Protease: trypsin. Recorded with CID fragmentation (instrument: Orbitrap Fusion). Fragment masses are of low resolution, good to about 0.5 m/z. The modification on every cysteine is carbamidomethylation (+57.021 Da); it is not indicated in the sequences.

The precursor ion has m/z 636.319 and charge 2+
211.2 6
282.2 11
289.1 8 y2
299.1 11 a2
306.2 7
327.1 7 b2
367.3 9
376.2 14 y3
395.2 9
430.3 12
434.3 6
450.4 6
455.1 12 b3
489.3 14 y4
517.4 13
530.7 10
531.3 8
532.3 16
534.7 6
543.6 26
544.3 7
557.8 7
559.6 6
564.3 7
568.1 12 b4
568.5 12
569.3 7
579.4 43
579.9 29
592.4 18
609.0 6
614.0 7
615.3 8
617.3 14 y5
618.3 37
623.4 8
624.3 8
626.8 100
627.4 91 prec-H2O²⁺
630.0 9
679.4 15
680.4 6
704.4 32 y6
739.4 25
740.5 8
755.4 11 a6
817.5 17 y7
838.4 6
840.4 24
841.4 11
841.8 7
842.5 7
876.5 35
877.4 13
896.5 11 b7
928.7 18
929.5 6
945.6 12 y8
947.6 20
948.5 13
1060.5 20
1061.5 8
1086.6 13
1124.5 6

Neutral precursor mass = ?
1270.623 Da, from (m/z − 1.00728) × 2.

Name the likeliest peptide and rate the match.
YYQLSQLSNR (0.99)

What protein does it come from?
COP9 signalosome complex subunit 4 (AB1Y20_003869, A0AB34J5X1), residues 203 to 212.

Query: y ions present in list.
y2, y3, y4, y5, y6, y7 and y8.

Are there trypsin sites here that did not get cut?
There are none.